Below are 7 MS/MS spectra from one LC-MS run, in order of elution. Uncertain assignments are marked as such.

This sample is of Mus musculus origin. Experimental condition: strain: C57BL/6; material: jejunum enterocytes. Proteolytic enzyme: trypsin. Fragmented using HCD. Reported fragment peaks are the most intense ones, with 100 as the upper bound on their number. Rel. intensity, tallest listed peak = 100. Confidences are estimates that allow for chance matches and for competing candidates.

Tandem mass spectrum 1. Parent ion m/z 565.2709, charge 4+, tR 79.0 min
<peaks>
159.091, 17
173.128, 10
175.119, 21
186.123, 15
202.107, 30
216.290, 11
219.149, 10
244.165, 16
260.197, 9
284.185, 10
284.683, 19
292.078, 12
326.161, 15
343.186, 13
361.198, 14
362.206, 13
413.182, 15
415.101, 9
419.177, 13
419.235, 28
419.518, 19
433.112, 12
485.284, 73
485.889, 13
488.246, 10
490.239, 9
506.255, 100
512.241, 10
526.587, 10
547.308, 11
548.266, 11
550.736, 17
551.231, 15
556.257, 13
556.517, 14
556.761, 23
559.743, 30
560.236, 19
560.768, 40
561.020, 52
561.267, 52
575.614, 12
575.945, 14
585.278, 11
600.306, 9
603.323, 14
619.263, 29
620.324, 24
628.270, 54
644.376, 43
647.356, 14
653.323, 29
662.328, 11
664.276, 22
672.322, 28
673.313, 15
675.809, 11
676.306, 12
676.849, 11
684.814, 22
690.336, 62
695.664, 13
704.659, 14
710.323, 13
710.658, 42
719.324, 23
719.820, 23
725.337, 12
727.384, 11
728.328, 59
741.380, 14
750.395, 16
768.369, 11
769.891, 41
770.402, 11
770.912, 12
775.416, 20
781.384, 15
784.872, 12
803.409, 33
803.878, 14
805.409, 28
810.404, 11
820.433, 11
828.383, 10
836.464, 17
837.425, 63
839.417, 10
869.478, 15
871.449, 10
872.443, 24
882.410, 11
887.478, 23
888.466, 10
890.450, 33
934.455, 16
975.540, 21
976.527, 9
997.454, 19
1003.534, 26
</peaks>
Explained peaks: 362.206 y4; 653.323 y7 +FSG; 781.384 y9 +GA; 559.743 y12(2+) +GIE[Cation:Ca]; 628.270 y13(2+) +H; 419.177 y13(3+); 684.814 y14(2+) +L; 728.328 y15(2+) +S; 485.889 y15(3+); 784.872 y16(2+) +L; 828.383 y17(2+) +S; 343.186 b2 +WR; 506.255 b3 +Y; 690.336 b5 +PS; 803.409 b6 +L; 890.450 b7 +S; 1003.534 b8 +L; 512.241 b13(3+); 704.659 b20(3+); 550.736 y12-H2O(2+); 551.231 y12-NH3(2+); 619.263 y13-H2O(2+); 675.809 y14-H2O(2+); 676.306 y14-NH3(2+); 719.324 y15-H2O(2+); 719.820 y15-NH3(2+); 326.161 b2-NH3; 488.246 b3-H2O; 672.322 b5-H2O; 673.313 b5-NH3; 872.443 b7-H2O; 975.540 a8; 560.768 p-H2O(4+); 561.020 p-NH3(4+); 159.091 imm(W); 561.267 p-NH3(4+) 13C
Sequences that fit:
1. WRYPSLSLHGIEGAFSGSGAK with a calcium ion in place of two protons (+37.947 Da); the site is not settled (0.90)

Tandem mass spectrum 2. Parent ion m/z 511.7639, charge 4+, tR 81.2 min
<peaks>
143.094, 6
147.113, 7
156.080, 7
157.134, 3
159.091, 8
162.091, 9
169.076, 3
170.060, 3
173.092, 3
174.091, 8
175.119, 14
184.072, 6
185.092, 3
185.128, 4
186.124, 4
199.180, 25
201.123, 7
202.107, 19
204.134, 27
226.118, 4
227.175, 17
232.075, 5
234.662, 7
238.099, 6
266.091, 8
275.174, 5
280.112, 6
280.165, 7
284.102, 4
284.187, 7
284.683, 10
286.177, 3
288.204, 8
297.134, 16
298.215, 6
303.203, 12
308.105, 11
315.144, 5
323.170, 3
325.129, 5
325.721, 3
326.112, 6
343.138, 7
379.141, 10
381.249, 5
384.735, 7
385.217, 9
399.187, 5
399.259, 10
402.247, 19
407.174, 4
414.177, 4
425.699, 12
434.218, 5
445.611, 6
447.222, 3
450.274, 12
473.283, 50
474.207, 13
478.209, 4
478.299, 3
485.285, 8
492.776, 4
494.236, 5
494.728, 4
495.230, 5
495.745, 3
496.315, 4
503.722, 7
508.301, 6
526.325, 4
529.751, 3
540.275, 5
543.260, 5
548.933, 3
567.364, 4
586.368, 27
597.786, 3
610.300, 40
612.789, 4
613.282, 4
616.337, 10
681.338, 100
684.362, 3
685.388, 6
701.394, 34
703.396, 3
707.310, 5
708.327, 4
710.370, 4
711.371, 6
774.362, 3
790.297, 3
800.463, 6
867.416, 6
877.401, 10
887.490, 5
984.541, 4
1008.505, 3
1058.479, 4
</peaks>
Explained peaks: 175.119 y1 +R; 288.204 y2 +I; 402.247 y3 +N; 473.283 y4 +A; 586.368 y5 +I; 701.394 y6 +D; 800.463 y7 +V; 887.490 y8 +S; 984.541 y9 +P; 492.776 y9(2+); 597.786 y11(2+) +D[Cation:Al]A; 227.175 b2 +IL; 298.215 b3 +A; 399.259 b4 +T; 496.315 b5 +P; 385.217 y3-NH3; 684.362 y6-NH3; 381.249 b4-H2O; 478.299 b5-H2O; 199.180 a2; 286.177 int LAT; 323.170 int PPQ; 399.187 int PSVD
Sequences that fit:
1. ILATPPQEDAPSVDIANIR with an aluminium ion in place of three protons (+23.958 Da); the site is not settled (0.90)

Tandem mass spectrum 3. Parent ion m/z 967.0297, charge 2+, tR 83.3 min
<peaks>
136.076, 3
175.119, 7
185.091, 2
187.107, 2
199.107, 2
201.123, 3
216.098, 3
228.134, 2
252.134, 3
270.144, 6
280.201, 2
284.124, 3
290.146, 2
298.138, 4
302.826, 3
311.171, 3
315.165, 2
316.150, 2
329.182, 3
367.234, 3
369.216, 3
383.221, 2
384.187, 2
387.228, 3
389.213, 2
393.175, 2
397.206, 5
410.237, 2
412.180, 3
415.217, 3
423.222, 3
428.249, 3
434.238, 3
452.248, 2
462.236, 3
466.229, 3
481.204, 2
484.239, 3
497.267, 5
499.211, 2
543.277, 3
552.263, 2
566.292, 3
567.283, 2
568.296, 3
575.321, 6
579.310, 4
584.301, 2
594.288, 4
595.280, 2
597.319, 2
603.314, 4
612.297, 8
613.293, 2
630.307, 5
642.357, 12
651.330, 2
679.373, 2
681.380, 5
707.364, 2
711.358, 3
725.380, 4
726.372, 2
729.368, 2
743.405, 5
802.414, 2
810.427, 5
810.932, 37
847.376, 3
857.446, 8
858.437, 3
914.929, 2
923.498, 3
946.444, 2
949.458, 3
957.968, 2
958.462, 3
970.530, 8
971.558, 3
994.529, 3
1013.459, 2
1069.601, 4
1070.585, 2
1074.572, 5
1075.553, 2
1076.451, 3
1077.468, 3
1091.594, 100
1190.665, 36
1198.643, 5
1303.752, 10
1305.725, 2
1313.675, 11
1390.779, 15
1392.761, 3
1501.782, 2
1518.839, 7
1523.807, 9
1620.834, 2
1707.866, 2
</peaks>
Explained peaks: 175.119 y1 +R; 568.296 y5; 681.380 y6 +I; 810.427 y7 +E; 923.498 y8 +L; 1091.594 y10 +PA; 1190.665 y11 +V; 1303.752 y12 +I; 1390.779 y13 +S; 1518.839 y14 +Q; 201.123 b2 +IS; 316.150 b3 +S[Formyl]; 415.217 b4 +V; 543.277 b5 +Q; 630.307 b6 +S; 1074.572 y10-NH3; 298.138 b3-H2O; 397.206 b4-H2O; 612.297 b6-H2O; 725.380 b7-H2O; 726.372 b7-NH3; 216.098 int QS; 228.134 int VQ; 311.171 int QSI-H2O; 315.165 int VQS; 329.182 int QSI; 428.249 int VQSI
Sequences that fit:
1. ISS[Formyl]VQSIVPALEIANAHR (0.50)
2. [Formyl]-ISSVQSIVPALEIANAHR (0.30)
Same sequence; the site is what is uncertain.

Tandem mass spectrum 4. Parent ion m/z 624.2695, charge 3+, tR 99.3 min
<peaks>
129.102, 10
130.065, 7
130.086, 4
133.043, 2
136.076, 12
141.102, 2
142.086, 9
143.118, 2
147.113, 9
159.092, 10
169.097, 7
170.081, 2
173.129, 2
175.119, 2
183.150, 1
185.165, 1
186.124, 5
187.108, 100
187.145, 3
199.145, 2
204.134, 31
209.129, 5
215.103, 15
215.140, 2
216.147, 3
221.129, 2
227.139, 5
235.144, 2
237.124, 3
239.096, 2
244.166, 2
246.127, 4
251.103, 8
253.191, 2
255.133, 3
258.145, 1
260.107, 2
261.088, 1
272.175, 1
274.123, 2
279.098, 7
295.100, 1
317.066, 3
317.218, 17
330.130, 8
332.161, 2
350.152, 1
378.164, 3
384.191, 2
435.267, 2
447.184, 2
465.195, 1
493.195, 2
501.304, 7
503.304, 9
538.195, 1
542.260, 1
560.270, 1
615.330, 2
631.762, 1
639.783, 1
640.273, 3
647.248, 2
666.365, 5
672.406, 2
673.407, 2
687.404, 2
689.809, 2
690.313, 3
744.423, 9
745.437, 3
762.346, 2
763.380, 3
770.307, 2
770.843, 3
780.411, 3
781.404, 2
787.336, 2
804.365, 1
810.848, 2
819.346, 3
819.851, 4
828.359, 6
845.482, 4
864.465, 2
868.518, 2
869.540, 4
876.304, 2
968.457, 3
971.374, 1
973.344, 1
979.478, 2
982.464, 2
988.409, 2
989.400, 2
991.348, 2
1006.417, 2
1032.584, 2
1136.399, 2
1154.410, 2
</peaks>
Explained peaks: 147.113 y1 +K; 204.134 y2 +G; 317.218 y3 +L; 503.304 y4 +W; 666.365 y5 +Y; 780.411 y6 +N; 1006.417 y8 +SD[Cation:Al]; 640.273 y10(2+) +C[Carbamidomethyl]I; 689.809 y11(2+) +V; 215.103 b2 +DV; 330.130 b3 +D; 493.195 b4 +Y; 129.102 y1-H2O; 130.086 y1-NH3; 186.124 y2-H2O; 763.380 y6-NH3; 988.409 y8-H2O; 989.400 y8-NH3; 631.762 y10-NH3(2+); 762.346 y12-H2O(2+); 819.851 y13-H2O(2+); 187.108 a2; 465.195 a4; 246.127 int C[Carbamidomethyl]I-CO; 251.103 int DY-CO; 260.107 int VC[Carbamidomethyl]; 274.123 int C[Carbamidomethyl]I; 279.098 int DY; 350.152 int YW; 378.164 int VDY; 538.195 int DYVC[Carbamidomethyl]; 133.043 imm(C(cam)); 136.076 imm(Y); 159.092 imm(W); 690.313 y11(2+) 13C
Sequences that fit:
1. DVDYVC[Carbamidomethyl]ISDNYWLGK with an aluminium ion in place of three protons (+23.958 Da) (unlocalised) (0.90)

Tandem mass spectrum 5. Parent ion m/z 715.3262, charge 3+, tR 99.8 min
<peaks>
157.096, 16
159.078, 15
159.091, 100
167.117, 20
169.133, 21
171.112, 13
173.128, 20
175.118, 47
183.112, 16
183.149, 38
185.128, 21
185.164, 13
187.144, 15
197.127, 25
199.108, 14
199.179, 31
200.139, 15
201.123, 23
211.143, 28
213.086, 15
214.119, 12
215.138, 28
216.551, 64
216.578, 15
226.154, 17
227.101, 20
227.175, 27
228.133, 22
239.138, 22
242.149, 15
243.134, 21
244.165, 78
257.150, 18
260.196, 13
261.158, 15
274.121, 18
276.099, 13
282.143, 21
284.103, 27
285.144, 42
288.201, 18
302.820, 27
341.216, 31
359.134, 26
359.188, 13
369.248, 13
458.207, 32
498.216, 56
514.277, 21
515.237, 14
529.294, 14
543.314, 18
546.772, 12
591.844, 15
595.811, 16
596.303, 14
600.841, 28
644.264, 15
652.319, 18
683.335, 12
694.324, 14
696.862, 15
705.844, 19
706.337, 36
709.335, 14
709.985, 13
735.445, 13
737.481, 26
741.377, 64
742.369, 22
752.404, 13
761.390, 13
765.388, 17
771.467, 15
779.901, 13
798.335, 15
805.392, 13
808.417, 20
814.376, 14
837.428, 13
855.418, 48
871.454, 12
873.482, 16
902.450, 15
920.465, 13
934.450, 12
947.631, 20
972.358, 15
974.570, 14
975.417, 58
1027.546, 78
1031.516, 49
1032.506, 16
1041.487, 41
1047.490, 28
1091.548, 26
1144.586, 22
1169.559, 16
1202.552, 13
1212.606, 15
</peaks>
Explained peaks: 244.165 y2 +PK; 359.188 y3 +D; 529.294 y5 +GI; 741.377 y7 +PD; 855.418 y8 +N; 1041.487 y9 +W; 359.134 b3 +[Acetyl]-C[Carbamidomethyl]VG; 458.207 b4 +V; 515.237 b5 +G; 644.264 b6 +E; 226.154 y2-H2O; 284.103 b2-H2O; 972.358 b10-H2O; 274.121 a2; 709.335 p-H2O(3+); 214.119 int GVG; 498.216 int PDGID; 159.091 imm(W)
Sequences that fit:
1. [Acetyl]-C[Carbamidomethyl]VGVGESDGSIWNPDGIDPK (0.80)

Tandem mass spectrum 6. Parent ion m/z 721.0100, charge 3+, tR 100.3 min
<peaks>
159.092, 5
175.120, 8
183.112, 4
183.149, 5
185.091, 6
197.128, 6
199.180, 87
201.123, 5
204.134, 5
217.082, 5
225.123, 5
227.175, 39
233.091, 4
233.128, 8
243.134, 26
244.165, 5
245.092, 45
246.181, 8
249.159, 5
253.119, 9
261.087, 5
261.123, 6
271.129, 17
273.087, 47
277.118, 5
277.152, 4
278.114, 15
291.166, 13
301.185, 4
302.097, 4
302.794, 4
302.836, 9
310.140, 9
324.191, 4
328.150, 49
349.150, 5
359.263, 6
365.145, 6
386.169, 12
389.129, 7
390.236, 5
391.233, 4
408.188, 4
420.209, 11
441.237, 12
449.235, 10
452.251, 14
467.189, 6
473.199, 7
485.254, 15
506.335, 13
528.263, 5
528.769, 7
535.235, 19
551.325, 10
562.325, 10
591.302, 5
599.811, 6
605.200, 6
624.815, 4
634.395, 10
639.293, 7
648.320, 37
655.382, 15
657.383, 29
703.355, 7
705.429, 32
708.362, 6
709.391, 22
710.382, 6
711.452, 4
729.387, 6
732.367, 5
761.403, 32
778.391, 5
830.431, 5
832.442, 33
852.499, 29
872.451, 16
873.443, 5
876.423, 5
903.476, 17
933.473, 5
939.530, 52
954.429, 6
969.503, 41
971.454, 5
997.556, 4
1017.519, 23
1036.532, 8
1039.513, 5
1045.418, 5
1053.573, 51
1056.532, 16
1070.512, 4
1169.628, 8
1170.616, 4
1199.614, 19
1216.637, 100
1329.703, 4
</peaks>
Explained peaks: 204.134 y2 +GK; 291.166 y3 +S; 420.209 y4 +E; 535.235 y5 +D; 648.320 y6 +L; 761.403 y7 +I; 832.442 y8 +A; 903.476 y9 +A; 1017.519 y10 +N; 271.129 b2 +[Acetyl]-DL; 328.150 b3 +G; 441.237 b4 +L; 528.263 b5 +S; 1045.418 b10; 253.119 b2-H2O; 310.140 b3-H2O; 639.293 b6-H2O; 243.134 a2; 302.097 int GED; 389.129 int SGED
Sequences that fit:
1. [Acetyl]-DLGLSESGEDVNAAILDESGK (0.85)
Chemical formula: C89H145N23O39
Matched intensity: 24%
Order not fixed by the main ion series: D1-L2, E6-D10, G20-K21

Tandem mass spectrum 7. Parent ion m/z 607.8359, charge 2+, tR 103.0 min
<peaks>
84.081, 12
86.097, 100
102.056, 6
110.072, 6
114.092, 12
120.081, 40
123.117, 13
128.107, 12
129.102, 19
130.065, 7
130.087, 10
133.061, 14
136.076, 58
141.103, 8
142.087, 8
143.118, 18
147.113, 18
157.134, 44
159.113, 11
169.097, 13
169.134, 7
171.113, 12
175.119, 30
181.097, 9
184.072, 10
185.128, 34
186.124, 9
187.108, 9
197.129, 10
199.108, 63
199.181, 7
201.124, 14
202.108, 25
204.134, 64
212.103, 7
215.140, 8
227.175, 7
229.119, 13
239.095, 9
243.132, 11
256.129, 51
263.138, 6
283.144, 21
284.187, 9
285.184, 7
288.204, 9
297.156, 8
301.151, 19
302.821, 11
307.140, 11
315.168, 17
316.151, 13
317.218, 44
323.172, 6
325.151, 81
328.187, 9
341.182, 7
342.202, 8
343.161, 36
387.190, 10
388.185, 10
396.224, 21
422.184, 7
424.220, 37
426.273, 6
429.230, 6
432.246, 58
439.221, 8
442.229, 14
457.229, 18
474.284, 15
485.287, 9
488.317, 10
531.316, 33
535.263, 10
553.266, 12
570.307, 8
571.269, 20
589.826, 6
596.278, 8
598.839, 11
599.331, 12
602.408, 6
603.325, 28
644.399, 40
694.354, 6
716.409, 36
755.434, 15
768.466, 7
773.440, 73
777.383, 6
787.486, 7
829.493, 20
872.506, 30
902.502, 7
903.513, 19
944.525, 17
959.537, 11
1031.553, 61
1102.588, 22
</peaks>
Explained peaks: 147.113 y1 +K; 204.134 y2 +G; 317.218 y3 +I; 432.246 y4 +D; 531.316 y5 +V; 644.399 y6 +L; 773.440 y7 +E; 872.506 y8 +V; 959.537 y9 +S; 142.087 b1 +[Formyl]-L; 199.108 b2 +G; 256.129 b3 +G; 343.161 b4 +S; 442.229 b5 +V; 571.269 b6 +E; 129.102 y1-H2O; 130.087 y1-NH3; 186.124 y2-H2O; 187.108 y2-NH3; 755.434 y7-H2O; 181.097 b2-H2O; 325.151 b4-H2O; 424.220 b5-H2O; 553.266 b6-H2O; 114.092 a1; 171.113 a2; 315.168 a4; 201.124 int VE-CO; 215.140 int EL-CO; 229.119 int VE; 243.132 int EL; 301.151 int GGSV; 316.151 int SVE; 328.187 int LVD; 342.202 int VEL; 457.229 int ELVD; 84.081 imm(K-NH3); 86.097 imm(L/I); 102.056 imm(E)
Sequences that fit:
1. [Formyl]-LGGSVELVDIGK (0.90)
Chemical formula: C53H91N13O19
Matched intensity: 54%
Order not fixed by the main ion series: none